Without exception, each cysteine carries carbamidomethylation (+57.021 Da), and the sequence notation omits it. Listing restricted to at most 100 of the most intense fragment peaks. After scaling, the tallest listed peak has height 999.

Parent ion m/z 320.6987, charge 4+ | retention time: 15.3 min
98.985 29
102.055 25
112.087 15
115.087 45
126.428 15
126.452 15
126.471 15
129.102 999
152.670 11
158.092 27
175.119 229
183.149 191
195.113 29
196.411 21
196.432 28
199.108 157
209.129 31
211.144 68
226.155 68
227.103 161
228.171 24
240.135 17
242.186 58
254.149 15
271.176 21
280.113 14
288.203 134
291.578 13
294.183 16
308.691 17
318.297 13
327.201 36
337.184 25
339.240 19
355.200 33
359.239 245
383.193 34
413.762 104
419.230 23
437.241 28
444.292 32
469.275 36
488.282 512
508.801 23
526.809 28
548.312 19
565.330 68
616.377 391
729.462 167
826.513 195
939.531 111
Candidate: VKPEPLKEALR (confidence 0.98)
Molecular formula: C58H102N16O16; Intensity explained: 61%; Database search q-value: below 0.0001; Species: Sordaria macrospora
Annotation: y4 = 488.282, y5 = 616.377, y3 = 359.239, y1 = 175.119, y7 = 826.513, y6 = 729.462, internal-PE = 227.103, internal-PE-CO = 199.108, y2 = 288.203, y7++ = 413.762, internal-PEPLK = 565.330, internal-KP = 226.155, b2-NH3 = 211.144, internal-LK = 242.186, y8-H2O++ = 469.275, internal-KPE = 355.200, y9++ = 526.809, b4-NH3 = 437.241, y1-NH3 = 158.092, internal-KPE-H2O = 337.184, immonium E = 102.055, b2 = 228.171, y2-NH3 = 271.176, internal-PLK = 339.240, y5++ = 308.691, immonium R-NH3 = 112.087

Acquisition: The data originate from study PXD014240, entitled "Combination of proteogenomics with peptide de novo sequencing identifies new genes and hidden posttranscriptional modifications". organism=Sordaria macrospora. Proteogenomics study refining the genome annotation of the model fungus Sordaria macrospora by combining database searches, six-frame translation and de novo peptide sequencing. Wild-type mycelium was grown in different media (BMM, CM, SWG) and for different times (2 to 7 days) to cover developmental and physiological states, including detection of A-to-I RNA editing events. Peptides were generated by digestion with trypsin.